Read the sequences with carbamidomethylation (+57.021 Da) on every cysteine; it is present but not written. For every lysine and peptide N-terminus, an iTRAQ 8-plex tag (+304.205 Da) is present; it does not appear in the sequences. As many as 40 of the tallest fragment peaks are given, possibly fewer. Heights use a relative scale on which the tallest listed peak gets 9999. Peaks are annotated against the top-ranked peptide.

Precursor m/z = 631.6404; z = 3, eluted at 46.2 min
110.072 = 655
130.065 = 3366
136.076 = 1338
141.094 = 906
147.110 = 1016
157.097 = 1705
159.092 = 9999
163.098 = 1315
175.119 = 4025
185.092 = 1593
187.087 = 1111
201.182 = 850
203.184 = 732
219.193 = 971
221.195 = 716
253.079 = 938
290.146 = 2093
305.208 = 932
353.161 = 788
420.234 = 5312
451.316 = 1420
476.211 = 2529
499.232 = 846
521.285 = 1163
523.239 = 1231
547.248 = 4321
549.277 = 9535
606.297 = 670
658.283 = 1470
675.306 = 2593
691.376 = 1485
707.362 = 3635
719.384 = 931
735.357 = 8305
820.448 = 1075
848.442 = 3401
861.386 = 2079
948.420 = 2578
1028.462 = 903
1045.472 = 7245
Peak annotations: 157.097 = PS-CO internal; 159.092 = imm W; 175.119 = y1; 185.092 = PS internal; 290.146 = y2; 476.211 = y4; 499.232 = PSWQ internal; 521.285 = a2; 523.239 = y9++; 547.248 = y5; 549.277 = b2; 658.283 = y6-NH3; 675.306 = y6; 707.362 = a3; 735.357 = b3; 820.448 = a4; 848.442 = b4; 861.386 = y7; 948.420 = y8; 1045.472 = y9
Top hit: DEWLPSWQAGEDR (0.99)
Mods: only the fixed ones; Formula: C77[13C]7H121N22[15N]O27; Precursor mass error: -0.7 ppm; Bond coverage: 10 of 12; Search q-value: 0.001; Observed mass: 1891.899 Da

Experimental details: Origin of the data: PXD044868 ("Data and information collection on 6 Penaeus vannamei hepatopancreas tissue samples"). The sample was sourced from Penaeus vannamei. Experimental condition: material: hepatopancreas; treatment: white spot syndrome virus infection; time: 12 h post infection. Cleavage enzyme: trypsin. Run on Q Exactive HF.